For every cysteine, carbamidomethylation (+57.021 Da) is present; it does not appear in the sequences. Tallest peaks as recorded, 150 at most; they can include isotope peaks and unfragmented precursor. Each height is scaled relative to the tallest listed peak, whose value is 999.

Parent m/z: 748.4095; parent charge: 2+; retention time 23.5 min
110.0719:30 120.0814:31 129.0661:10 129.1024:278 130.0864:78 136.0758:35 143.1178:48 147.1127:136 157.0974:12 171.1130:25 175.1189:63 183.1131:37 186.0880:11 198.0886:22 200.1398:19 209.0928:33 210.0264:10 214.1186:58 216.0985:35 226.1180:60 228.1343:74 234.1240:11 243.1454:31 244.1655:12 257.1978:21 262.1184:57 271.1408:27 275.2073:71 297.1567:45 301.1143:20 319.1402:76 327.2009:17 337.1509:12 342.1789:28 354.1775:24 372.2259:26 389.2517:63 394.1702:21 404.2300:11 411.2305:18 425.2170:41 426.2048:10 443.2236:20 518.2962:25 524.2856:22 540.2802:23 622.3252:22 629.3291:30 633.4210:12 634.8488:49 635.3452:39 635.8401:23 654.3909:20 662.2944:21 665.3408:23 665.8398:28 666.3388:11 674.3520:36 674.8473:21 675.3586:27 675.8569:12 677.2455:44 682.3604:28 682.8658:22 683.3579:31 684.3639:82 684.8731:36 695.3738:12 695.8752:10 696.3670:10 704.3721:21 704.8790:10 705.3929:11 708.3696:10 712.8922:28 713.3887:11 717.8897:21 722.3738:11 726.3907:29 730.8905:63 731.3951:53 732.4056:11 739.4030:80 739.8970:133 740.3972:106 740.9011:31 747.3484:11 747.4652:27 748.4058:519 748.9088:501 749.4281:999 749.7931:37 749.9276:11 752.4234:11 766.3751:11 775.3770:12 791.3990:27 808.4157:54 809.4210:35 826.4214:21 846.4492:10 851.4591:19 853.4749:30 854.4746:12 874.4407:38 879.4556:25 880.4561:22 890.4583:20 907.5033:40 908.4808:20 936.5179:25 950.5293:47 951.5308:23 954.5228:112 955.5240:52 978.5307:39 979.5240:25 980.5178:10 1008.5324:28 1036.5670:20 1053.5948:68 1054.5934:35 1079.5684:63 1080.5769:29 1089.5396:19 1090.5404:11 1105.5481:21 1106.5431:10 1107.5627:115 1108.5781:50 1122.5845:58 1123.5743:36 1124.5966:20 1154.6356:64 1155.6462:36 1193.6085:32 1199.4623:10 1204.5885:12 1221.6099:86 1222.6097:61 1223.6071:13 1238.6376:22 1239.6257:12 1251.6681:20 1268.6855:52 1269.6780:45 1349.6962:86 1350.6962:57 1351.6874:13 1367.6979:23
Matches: no confident match
Neutral mass: 1494.804 Da

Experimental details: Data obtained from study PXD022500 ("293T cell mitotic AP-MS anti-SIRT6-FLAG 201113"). Source organism: Homo sapiens. The sample: strain: HEK293T; material: cells; treatment: paclitaxel (mitotic arrest); time: mitosis; medium: DMEM with 10% fetal bovine serum; extract: anti-FLAG immunoprecipitation, in-gel digest. Enzymatic digestion was performed using trypsin. Instrument and fragmentation method: Q Exactive HF, HCD.